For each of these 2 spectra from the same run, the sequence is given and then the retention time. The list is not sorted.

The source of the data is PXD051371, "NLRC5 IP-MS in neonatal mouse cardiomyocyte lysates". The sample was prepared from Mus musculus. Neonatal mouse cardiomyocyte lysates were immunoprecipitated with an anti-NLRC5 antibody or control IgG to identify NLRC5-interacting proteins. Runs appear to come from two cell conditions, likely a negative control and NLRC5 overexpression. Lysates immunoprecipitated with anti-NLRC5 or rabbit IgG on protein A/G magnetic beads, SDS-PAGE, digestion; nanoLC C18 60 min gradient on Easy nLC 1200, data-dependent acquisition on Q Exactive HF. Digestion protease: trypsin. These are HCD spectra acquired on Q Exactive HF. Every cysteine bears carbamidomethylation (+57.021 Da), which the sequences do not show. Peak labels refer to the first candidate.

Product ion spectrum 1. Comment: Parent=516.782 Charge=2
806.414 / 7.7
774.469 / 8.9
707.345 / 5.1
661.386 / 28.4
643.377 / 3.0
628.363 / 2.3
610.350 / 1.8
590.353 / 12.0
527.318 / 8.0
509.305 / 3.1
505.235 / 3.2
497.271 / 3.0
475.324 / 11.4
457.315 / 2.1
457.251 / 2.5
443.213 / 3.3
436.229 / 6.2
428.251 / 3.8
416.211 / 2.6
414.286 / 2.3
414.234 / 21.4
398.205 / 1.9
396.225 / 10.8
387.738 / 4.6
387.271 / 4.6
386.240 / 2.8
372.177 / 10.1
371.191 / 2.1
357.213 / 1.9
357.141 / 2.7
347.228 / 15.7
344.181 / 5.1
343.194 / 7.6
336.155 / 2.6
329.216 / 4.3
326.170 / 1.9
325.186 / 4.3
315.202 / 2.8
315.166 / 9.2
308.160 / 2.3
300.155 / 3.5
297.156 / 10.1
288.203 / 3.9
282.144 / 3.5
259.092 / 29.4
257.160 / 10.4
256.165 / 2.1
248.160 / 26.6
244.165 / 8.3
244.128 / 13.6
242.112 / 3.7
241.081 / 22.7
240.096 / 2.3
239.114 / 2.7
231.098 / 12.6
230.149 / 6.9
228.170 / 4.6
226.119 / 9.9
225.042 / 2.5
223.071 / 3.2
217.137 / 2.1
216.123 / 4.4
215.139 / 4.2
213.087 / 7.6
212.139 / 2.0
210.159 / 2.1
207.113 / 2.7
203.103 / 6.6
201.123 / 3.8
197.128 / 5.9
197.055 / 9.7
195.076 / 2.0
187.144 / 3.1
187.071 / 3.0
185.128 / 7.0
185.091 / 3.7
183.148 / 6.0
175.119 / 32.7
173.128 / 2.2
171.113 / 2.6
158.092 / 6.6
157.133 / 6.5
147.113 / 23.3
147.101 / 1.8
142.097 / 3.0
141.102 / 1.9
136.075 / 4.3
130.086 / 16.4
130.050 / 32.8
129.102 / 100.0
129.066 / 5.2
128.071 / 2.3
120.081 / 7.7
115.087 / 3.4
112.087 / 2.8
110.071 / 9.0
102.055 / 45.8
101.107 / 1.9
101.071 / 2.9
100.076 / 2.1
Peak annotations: 147.113 -> y1, 248.160 -> y2, 347.228 -> y3, 475.324 -> y4, 590.353 -> y5, 661.386 -> y6, 774.469 -> y7, 387.738 -> y7^2+, 130.050 -> b1, 259.092 -> b2, 372.177 -> b3, 443.213 -> b4, 129.102 -> y1-H2O, 130.086 -> y1-NH3, 230.149 -> y2-H2O, 329.216 -> y3-H2O, 457.315 -> y4-H2O, 643.377 -> y6-H2O, 241.081 -> b2-H2O, 102.055 -> a1, 231.098 -> a2, 344.181 -> a3, 300.155 -> internal-LAD, 315.166 -> internal-ADK, 343.194 -> internal-DKV, 414.234 -> internal-ADKV, 428.251 -> internal-LADK, 101.107 -> imm(K)
Ranking: {"[Formyl]-TELADKVTK": "90%"}
RT: 24.9 min

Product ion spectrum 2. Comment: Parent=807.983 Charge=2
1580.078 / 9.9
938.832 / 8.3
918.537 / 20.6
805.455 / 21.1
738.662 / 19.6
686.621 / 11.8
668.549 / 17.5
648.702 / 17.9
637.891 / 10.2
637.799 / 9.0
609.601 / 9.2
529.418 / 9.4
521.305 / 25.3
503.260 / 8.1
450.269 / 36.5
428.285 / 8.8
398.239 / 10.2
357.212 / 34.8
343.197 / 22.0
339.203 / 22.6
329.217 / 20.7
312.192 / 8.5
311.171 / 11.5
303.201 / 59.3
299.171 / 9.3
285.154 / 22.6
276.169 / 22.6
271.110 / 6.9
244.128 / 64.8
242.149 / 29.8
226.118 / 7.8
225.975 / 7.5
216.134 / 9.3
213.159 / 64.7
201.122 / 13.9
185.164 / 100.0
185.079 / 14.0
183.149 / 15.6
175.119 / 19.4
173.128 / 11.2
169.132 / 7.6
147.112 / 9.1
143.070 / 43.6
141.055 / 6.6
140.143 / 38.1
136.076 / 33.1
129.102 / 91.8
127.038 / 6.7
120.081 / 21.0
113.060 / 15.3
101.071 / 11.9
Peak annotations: 147.112 -> y1, 303.201 -> y2, 450.269 -> y3, 521.305 -> y4, 805.455 -> y7, 918.537 -> y8, 213.159 -> b2, 357.212 -> b4, 129.102 -> y1-H2O, 339.203 -> b4-H2O, 185.164 -> a2, 329.217 -> a4, 226.118 -> internal-SGV-H2O, 244.128 -> internal-SGV, 285.154 -> internal-LGN, 299.171 -> internal-QLG, 398.239 -> internal-GVLQ, 101.071 -> imm(Q), 120.081 -> imm(F)
Ranking: {"VISGVLQLGNIAFK[Formyl]K": "90%"}
RT: 49.6 min